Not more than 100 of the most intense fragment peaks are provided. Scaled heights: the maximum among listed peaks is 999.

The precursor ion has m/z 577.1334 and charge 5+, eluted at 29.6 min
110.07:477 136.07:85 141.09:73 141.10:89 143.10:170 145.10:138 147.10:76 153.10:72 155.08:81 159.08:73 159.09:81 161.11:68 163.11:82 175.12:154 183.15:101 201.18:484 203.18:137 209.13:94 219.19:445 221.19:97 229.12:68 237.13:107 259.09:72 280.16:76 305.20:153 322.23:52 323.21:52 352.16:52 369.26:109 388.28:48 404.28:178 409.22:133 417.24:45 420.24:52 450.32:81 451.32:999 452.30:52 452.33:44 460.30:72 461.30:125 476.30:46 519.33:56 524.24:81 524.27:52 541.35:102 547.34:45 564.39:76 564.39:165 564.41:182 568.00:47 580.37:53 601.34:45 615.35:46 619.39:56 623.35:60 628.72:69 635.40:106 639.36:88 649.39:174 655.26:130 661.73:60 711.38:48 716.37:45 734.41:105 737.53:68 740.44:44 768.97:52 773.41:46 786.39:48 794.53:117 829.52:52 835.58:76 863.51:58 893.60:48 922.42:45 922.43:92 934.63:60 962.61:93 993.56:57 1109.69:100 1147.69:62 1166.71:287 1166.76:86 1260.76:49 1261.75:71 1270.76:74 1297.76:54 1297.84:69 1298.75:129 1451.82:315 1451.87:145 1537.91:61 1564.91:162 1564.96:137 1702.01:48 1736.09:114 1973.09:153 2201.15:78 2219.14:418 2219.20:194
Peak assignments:
- y1, 451.32
- y2, 564.41
- b1, 737.53
- b1²⁺, 369.26
- b2, 794.53
- b4, 962.61
- b5, 1109.69
- b6, 1166.71
- b7, 1297.76
- b7²⁺, 649.39
- b9, 1451.82
- b10, 1564.91
- b11³⁺, 568.00
- b13³⁺, 639.36
- b14, 1973.09
- b16, 2219.14
- b17³⁺, 773.41
- b16-H2O, 2201.15
- a4, 934.63
- int HVD, 352.16
Matches:
* (itraq8)-K(itraq8)GPAFGMPGIHVDGMDVLK(itraq8) (confidence 99%)
Modified residues: an iTRAQ 8-plex tag on the N-terminus, an iTRAQ 8-plex tag on K1 and an iTRAQ 8-plex tag on K19; Elemental formula: C109[13C]21H213N32[15N]3O33S2; Precursor mass error: +6.4 ppm; Cleavages seen: 14 of 18; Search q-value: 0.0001; Order taken from the database: P3-A4, P8-G9, V12-D13, M15-D16

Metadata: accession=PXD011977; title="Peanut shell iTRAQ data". Taxon: Arachis hypogaea. Experimental condition: run type: fraction series; material: shell; extract: high-pH reversed-phase peptide fraction; itraq channels: mixed treatment conditions. The protease here was trypsin. The experiment used TripleTOF 5600 as its mass spectrometer.